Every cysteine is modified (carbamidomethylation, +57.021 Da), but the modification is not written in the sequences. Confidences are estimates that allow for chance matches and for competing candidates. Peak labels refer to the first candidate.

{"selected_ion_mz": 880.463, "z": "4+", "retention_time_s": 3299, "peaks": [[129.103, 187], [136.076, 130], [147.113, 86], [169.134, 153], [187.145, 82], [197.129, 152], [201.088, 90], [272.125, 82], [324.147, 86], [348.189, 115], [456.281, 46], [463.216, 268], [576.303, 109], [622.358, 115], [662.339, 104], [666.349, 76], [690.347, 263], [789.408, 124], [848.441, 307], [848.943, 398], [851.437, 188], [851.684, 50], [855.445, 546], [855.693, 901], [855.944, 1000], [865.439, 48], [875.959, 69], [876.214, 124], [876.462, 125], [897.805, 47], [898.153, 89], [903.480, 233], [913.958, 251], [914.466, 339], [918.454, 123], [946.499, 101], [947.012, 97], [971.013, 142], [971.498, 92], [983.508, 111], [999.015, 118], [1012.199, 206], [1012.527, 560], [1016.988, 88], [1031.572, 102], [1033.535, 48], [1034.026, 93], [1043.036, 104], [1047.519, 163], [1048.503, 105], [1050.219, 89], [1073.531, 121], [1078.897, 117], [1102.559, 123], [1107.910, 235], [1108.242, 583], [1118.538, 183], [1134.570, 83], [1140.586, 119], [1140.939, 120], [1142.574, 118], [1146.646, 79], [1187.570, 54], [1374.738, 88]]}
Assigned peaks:
147.113	y1+
662.339	y6+
903.480	y9+
1031.572	y10+
946.499	y17++
1012.199	y27+++
1078.897	y29+++
1107.910	y30+++
855.445	y31++++
197.129	b2+
1187.570	b21++
129.103	y1-H2O+
169.134	a2+
875.959	precursor-NH3++++
136.076	immonium Y
855.693	y31++++ isotope
855.944	y31++++ 2nd isotope
876.214	precursor-NH3++++ isotope
876.462	precursor-NH3++++ 2nd isotope
1012.527	y27+++ isotope
1108.242	y30+++ isotope
ID: VPSSISQEQSRQDAIYQNLTQLKAAVGELSEK isolated at M+1 (long shot); VPSSISQEQSRQDAIYQN[+0.9840]LTQLKAAVGELSEK (long shot); VPSSISQEQSRQDAIYQ[+0.9840]NLTQLKAAVGELSEK (long shot); VPSSISQ[+0.9840]EQSRQDAIYQNLTQLKAAVGELSEK (long shot)

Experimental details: Organism: Homo sapiens. Cleavage enzyme: trypsin. How were the ions fragmented? By HCD.